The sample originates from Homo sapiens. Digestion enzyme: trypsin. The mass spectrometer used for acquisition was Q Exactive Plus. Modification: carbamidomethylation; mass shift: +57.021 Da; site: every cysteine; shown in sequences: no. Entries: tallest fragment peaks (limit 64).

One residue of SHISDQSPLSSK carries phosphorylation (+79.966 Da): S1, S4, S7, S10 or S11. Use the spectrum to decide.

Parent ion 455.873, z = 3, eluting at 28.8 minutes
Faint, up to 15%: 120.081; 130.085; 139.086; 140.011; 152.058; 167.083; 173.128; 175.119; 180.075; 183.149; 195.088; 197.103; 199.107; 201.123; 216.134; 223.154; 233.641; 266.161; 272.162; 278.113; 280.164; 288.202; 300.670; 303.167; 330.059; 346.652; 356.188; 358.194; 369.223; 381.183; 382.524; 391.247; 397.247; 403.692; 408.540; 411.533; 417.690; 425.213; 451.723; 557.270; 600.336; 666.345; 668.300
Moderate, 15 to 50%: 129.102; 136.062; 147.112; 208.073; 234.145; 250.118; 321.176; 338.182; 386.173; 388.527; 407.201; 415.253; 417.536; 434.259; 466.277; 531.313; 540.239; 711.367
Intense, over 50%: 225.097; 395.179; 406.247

b4 at 425.213, b5 at 540.239 and b6 at 668.300 will fit S7 but will not fit S4. What is seen for y3 at 321.176, y4 at 434.259 and y5 at 531.313 fits S7 and does not fit S10. Modification at S7 explains y3 at 321.176, y4 at 434.259 and y5 at 531.313; modification at S11 does not. It is on S7, making the peptide SHISDQS(+79.97)PLSSK.

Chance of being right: 99%
Peak labels: 147.11 y1, 234.15 y2, 321.18 y3, 434.26 y4, 531.31 y5, 266.16 y5++, 225.10 b2, 338.18 b3, 425.21 b4, 540.24 b5, 668.30 b6, 129.10 y1-H2O, 130.09 y1-NH3, 216.13 y2-H2O, 303.17 y3-H2O, 600.34 y6-H3PO4, 300.67 y6-H3PO4++, 407.20 b4-H2O, 417.69 b8-H3PO4++, 197.10 a2, 173.13 int IS-CO, 201.12 int IS